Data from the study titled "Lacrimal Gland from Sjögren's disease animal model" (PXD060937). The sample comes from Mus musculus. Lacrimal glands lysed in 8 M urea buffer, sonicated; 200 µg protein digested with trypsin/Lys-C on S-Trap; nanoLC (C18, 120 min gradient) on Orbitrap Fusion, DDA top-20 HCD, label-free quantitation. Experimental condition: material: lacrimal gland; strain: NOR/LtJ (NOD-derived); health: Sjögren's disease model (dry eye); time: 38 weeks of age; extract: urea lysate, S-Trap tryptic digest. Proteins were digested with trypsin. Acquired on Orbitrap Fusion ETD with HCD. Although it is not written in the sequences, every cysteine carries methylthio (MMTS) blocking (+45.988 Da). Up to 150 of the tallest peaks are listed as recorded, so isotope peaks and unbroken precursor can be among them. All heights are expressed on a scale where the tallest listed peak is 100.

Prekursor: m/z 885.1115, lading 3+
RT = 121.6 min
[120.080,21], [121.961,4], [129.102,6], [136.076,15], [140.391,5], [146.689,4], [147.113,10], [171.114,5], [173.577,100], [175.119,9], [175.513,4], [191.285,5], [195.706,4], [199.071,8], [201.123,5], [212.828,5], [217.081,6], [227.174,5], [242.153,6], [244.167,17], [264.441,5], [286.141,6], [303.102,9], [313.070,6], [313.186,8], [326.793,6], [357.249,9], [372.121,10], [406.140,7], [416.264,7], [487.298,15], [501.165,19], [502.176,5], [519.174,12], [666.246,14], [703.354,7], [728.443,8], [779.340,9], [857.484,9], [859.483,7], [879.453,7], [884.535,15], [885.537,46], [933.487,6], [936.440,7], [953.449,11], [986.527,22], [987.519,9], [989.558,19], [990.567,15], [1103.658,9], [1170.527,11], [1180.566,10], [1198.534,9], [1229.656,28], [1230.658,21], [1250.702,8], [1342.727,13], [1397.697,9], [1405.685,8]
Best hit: YCMQLSQIQGLIGSVEEQLAQLR
Conf.: 0.90
Chemical formula: C113H189N31O36S3
Calculated monoisotopic mass: 2652.3074 Da
Mass error: +2.0 ppm
Bond coverage: 9 of 22
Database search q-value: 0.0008
Interpreted peaks: 175.119 y1 | 416.264 y3 | 487.298 y4 | 728.443 y6 | 857.484 y7 | 986.527 y8 | 1229.656 y11 | 1342.727 y12 | 313.070 b2 | 313.186 internal QLA | 136.076 imm(Y) | 1230.658 y11 M+1